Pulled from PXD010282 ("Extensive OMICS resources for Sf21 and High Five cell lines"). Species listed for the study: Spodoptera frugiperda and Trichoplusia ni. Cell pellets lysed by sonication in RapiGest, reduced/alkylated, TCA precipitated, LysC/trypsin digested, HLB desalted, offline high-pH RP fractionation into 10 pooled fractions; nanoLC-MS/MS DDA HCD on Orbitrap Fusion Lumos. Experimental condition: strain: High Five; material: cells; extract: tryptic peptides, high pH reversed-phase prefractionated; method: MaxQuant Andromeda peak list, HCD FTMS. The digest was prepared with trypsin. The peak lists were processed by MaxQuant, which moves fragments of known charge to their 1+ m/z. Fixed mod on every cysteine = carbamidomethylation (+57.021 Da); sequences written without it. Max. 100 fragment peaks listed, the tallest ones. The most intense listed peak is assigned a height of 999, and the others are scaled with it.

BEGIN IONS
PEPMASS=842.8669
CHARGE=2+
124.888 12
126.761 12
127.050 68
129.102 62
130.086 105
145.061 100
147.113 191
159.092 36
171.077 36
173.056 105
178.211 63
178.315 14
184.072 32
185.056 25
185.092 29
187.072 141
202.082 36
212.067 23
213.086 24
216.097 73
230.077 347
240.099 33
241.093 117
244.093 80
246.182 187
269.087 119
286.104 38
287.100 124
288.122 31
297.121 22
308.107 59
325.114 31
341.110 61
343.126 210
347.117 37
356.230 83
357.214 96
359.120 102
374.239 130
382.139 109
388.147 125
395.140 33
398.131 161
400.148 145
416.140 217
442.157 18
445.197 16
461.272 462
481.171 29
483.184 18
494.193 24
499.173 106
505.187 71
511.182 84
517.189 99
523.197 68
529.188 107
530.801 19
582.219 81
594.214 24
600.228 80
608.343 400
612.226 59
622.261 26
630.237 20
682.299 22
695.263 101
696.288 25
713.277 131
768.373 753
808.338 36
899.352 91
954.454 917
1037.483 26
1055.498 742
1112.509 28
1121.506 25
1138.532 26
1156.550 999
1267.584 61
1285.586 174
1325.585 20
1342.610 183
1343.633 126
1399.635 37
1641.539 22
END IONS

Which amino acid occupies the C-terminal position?
K, that is, lysine.

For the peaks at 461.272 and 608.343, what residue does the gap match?
Taking the difference yields 147.071, in agreement with phenylalanine (F), residue mass 147.068.

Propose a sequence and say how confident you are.
NGNGGETTWCFSQVK, probability 90%

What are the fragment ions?
129.10,y1-H2O+
130.09,y1-NH3+
147.11,y1+
159.09,immonium W
187.07,GE internal
216.10,SQ internal
244.09,GGE internal
246.18,y2+
269.09,b3-NH3+
288.12,GET internal
308.11,CF internal
347.12,WC internal
356.23,y3-H2O+
357.21,y3-NH3+
374.24,y3+
395.14,CFS internal
461.27,y4+
523.20,CFSQ internal
608.34,y5+
768.37,y6+
954.45,y7+
1037.48,y8-H2O+
1055.50,y8+
1138.53,y9-H2O+
1156.55,y9+
1267.58,y10-H2O+
1285.59,y10+
1325.59,y11-NH3+
1342.61,y11+
1399.64,y12+

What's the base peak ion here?
At m/z 1156.550: y9+, corresponding to the last 9 residues (TTWCFSQVK), charge 1+.

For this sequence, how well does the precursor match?
Calculated m/z: 842.8728; error: -7.0 ppm.